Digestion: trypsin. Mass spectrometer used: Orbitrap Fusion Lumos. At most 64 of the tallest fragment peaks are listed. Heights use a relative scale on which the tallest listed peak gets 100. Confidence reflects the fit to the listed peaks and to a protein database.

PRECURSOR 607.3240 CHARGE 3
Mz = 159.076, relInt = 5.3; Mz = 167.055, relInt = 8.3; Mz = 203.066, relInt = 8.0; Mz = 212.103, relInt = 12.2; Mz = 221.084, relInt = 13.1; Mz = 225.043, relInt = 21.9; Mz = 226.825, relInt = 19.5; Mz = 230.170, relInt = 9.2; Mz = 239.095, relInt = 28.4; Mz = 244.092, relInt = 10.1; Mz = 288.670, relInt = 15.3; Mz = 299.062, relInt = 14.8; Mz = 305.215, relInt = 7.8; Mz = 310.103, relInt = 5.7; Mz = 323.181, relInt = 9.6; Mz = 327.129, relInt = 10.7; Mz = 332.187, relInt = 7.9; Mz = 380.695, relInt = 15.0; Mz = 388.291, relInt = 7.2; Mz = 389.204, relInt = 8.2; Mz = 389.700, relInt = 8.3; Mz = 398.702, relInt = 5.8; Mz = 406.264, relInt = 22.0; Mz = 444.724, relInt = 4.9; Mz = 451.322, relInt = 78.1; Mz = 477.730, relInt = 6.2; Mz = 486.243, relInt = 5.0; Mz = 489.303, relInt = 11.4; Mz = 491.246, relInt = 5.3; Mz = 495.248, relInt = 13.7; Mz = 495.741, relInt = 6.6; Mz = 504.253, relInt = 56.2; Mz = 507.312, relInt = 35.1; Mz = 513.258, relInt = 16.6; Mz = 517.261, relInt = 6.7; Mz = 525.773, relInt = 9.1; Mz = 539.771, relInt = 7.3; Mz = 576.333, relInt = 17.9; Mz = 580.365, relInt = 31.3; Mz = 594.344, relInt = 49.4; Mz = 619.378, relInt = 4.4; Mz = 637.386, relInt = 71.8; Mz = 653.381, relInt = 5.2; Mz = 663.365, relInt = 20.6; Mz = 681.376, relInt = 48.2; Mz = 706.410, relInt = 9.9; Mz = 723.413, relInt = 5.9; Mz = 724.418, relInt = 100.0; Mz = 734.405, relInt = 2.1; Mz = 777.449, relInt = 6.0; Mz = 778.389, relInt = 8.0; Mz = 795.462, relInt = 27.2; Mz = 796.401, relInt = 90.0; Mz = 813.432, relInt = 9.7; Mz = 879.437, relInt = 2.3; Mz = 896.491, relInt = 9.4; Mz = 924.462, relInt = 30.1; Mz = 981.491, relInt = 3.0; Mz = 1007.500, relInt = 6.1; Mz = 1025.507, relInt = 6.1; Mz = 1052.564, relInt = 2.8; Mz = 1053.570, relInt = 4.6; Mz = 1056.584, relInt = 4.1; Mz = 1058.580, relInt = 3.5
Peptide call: (tmtpro)-TTSSDQTASGEK(tmtpro) (very strong, 99%)
Modified residues: a TMTpro tag on the N-terminus and a TMTpro tag on K12
Molecular formula: C62[13C]14H128N16[15N]4O30
Error: +2.5 ppm
Bonds covered: 11 of 11
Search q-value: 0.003
Measured neutral mass: 1818.950 Da
Specificity: one end was not made by the enzyme
Residues whose order the peaks leave open: none
Peaks accounted for: 159.08 is internal AS | 203.07 is internal SD | 244.09 is internal DQ | 305.22 is whole tag | 406.26 is b1 | 451.32 is y1 | 489.30 is b2-18 | 507.31 is b2 | 576.33 is b3-18 | 580.37 is y2 | 594.34 is b3 | 619.38 is y3-18 | 637.39 is y3 | 653.38 is a4 | 663.37 is b4-18 | 681.38 is b4 | 706.41 is y4-18 | 724.42 is y4 | 777.45 is y5-18 | 778.39 is b5-18 | 795.46 is y5 | 796.40 is b5 | 924.46 is b6 | 1007.50 is b7-18 | 1025.51 is b7